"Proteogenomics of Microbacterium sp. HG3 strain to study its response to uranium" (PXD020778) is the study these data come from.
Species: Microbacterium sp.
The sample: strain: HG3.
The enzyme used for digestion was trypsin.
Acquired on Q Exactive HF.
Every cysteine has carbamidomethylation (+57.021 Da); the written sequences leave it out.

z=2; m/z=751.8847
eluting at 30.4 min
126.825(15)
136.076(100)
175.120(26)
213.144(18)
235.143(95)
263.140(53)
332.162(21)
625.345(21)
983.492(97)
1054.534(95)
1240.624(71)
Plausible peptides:
1. YVSVAGTAEVVHDR | strong, 90%
Elemental formula: C65H103N19O22; Theoretical neutral mass: 1501.7525 Da; Backbone bonds with an ion: 5 of 13; Neutral mass: 1501.755 Da
Peak identities: y1 +R 175.120, y5 625.345, y9 983.492, y10 +A 1054.534, y12 +SV 1240.624, b2 +YV 263.140, b3-H2O 332.162, a2 235.143, imm Y 136.076